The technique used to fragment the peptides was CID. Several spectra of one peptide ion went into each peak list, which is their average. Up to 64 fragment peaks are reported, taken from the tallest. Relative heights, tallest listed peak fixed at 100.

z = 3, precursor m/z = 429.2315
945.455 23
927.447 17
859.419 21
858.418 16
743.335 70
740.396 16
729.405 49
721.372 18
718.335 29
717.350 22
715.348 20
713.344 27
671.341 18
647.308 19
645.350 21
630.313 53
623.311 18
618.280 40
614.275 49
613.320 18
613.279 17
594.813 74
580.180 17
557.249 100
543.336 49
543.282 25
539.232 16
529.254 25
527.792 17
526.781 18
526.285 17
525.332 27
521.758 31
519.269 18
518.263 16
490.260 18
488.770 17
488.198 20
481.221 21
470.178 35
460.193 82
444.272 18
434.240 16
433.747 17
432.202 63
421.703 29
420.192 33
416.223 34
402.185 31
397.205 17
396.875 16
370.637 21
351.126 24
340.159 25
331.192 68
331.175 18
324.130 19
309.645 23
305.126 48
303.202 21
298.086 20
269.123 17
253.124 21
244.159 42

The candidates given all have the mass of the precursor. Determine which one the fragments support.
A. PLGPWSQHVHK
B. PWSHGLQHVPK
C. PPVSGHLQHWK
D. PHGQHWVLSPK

It is D, PHGQHWVLSPK. Count of matched b and y ions: 1 for A, 3 for B, 1 for C and 13 for D.

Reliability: very high
Annotation: y2 = 244.159 | y3 = 331.192 | y4 = 444.272 | y5 = 543.336 | y6 = 729.405 | y7++ = 433.747 | y9++ = 526.285 | y10++ = 594.813 | y10+++ = 396.875 | b4 = 420.192 | b5 = 557.249 | b6 = 743.335 | b7++ = 421.703 | b9++ = 521.758 | y5-H2O = 525.332 | y8-H2O++ = 488.770 | b4-H2O = 402.185 | b5-H2O = 539.232 | a5 = 529.254 | int(HGQH) = 460.193 | y10+++ 13C = 397.205 | y9++ 13C = 526.781